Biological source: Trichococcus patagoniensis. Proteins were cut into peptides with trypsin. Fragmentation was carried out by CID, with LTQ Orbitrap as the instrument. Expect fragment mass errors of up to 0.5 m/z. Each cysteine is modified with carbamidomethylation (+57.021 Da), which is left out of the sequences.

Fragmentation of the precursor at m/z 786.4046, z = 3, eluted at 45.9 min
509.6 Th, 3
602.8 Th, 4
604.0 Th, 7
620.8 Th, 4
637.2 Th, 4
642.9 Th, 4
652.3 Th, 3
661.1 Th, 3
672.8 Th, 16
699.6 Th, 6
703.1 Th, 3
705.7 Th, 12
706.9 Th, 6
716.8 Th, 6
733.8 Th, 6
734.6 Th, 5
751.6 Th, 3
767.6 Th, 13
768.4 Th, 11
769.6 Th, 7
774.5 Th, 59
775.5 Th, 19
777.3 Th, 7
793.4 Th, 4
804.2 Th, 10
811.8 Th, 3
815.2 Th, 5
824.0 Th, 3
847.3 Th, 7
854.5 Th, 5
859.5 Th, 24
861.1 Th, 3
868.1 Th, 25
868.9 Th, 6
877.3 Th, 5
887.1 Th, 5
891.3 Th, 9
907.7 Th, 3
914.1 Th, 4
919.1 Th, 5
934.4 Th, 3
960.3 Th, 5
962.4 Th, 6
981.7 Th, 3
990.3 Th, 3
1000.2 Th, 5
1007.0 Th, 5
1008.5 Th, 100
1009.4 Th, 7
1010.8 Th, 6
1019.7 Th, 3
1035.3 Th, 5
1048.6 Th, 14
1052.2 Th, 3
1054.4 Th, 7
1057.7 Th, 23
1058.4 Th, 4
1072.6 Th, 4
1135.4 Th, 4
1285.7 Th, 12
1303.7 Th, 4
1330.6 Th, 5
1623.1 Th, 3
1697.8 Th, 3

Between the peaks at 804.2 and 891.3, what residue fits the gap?
Gap: 87.1 | Match: serine (S) | Residue mass: 87.0

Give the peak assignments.
652.3 is b11^2, 672.8 is y17^3, 705.7 is y18^3, 733.8 is b12^2, 777.3 is b13^2, 804.2 is y7, 859.5 is y14^2, 877.3 is b15^2, 891.3 is y8, 1007.0 is b17^2, 1008.5 is y17^2, 1048.6 is b18-H2O^2, 1054.4 is y9, 1057.7 is b18^2 or y18^2, 1285.7 is b11-H2O, 1303.7 is b11, 1330.6 is y11

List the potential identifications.
EIVPSLMEKFEYSSIMQTPK
Probability: 99%
Next best: none

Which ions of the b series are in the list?
b11, b12, b13, b15 and b17.